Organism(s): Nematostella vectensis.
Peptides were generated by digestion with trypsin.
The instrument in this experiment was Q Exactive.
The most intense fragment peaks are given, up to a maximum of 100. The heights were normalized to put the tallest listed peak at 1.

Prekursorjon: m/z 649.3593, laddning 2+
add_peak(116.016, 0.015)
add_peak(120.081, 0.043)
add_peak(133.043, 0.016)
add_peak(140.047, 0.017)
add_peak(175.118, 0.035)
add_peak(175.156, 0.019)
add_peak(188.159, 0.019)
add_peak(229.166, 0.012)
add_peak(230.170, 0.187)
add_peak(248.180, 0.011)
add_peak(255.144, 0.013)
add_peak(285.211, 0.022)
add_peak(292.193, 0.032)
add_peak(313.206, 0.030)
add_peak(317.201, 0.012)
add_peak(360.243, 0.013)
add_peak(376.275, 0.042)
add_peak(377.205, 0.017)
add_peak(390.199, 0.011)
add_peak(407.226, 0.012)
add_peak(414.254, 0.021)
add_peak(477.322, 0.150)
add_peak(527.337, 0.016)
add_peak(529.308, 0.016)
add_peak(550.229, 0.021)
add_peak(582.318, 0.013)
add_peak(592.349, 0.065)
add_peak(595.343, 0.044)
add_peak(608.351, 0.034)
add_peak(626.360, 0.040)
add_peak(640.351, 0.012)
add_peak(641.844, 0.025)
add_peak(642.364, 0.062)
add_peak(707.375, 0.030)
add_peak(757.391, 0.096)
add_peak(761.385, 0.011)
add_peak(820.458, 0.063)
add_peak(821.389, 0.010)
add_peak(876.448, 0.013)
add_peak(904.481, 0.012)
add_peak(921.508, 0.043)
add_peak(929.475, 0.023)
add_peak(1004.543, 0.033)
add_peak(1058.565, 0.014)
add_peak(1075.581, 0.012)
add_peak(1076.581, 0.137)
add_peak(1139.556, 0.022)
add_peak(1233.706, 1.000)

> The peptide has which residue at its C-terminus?
K, that is, lysine.

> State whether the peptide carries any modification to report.
Yes, this peptide carries a TMT 6/10/11-plex tag on the N-terminus, oxidation on M1 and a TMT 6/10/11-plex tag on K7.

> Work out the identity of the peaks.
whole tag = 230.17, y1 = 376.28, b1 = 377.21, b2-CH4SO = 414.25, y2 = 477.32, b3-CH4SO = 527.34, y3 = 592.35, precursor-H2O++ = 640.35, b4-CH4SO = 642.36, y4 = 707.38, b5-CH4SO = 757.39, y5 = 820.46, b5 = 821.39, y6-NH3 = 904.48, y6 = 921.51

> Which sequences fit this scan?
[TMT6plex]-M[Oxidation]TLDDTK[TMT6plex]
Chance of being right: 99%

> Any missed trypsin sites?
The peptide contains none.

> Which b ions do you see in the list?
b1 and b5.

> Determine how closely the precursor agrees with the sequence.
That is an error of +3.0 ppm, since the calculated m/z is 649.3573.